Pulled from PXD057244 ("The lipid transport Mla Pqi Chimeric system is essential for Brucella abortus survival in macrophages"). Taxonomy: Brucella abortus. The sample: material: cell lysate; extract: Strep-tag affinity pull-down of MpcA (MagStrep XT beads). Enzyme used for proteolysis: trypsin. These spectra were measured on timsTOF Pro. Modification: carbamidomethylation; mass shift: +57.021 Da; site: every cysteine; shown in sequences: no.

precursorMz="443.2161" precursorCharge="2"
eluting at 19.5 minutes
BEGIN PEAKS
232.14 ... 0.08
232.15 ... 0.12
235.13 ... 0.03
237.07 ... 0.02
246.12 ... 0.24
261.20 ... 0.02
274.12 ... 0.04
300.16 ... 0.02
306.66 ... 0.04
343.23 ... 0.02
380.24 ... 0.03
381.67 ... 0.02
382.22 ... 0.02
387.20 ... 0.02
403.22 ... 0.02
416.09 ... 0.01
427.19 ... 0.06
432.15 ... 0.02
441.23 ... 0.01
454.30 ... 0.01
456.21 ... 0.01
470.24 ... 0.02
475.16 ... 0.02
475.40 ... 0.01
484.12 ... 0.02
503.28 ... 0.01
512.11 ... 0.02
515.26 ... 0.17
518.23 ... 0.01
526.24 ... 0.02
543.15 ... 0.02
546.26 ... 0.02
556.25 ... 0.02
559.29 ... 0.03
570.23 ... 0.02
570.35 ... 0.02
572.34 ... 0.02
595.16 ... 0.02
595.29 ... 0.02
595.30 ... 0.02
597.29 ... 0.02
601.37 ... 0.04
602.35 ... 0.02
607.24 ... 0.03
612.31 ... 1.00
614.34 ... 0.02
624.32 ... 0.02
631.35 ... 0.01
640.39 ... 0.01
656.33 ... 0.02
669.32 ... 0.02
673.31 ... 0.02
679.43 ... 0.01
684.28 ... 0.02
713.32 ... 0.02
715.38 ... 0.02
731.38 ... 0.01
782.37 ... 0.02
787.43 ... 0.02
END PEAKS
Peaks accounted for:
ion	m/z
y6	612.31
a2	246.12
y5	515.26
y2	232.14
y4-NH3	427.19
b2	274.12
y6^2+	306.66
y6-NH3	595.29
Proposed peptides:
1. SWPAPDGR (prob. 90%)
Formula: C39H56N12O12; Monoisotopic mass: 884.4141 Da; Mass error: +4.0 ppm; Explained intensity: 60%; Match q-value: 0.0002; From protein: Thymidylate synthase (thyA, Q57CA9); Location: 100-107; Residues the ladder does not order: S1-W2, A4-D6, G7-R8